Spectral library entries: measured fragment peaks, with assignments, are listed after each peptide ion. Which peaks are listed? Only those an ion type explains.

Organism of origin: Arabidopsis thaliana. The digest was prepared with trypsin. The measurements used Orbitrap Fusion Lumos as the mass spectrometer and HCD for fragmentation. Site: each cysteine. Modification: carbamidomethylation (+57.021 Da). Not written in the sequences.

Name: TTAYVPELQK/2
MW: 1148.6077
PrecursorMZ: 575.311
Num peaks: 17
129.102 30 y1-H2O
130.086 27 y1-NH3
136.076 21 Y immonium
147.113 12 y1
175.107 20 a2
185.092 37 b2-H2O
203.102 23 b2
256.129 34 b3-H2O
274.141 9 b3
275.171 9 y2
340.186 10 int. PEL
388.254 12 y3
468.246 15 int. PELQ
614.351 100 y5
713.418 27 y6
876.481 21 y7
947.520 27 y8
Match confidence: firm

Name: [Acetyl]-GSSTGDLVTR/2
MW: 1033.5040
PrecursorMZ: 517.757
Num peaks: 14
159.075 10 a2
169.060 9 b2-H2O
175.118 48 y1
187.071 16 b2
256.092 31 b3-H2O
274.102 8 b3
276.166 24 y2
357.140 16 b4-H2O
375.235 23 y3
488.318 44 y4
603.346 21 y5
660.367 100 y6
761.414 57 y7
848.445 12 y8
Match confidence: firm

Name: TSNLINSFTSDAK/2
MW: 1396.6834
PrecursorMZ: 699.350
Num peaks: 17
120.081 24 F immonium
129.102 32 y1-H2O
147.113 16 y1
200.139 100 y2-H2O
201.122 11 y2-NH3
218.150 17 y2
285.118 18 b3-H2O
303.129 43 b3
315.165 17 y3-H2O
388.218 16 a4
416.214 24 b4
668.330 21 y6
755.348 22 y7
869.396 71 y8
964.483 15 y9-H2O
982.481 38 y9
1095.561 14 y10
Match confidence: firm

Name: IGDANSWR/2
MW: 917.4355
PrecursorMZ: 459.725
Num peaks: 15
112.087 3 R-NH3 immonium
143.117 10 a2
158.092 8 y1-NH3
159.091 8 W immonium
171.112 10 b2
175.118 33 y1
286.140 8 b3
361.197 5 y2
448.228 8 y3
562.271 12 y4
633.308 42 y5
748.335 26 y6
787.346 3 y7-H2O
788.336 6 y7-NH3
805.357 100 y7
Match confidence: firm

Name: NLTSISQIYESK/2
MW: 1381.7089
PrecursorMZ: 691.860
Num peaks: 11
129.102 76 y1-H2O
130.086 26 y1-NH3
136.075 69 Y immonium
147.112 31 y1
200.138 100 a2
228.134 55 b2
398.197 17 b4-H2O
526.248 20 y4
639.331 22 y5
854.420 26 y7
1054.534 23 y9
Match confidence: firm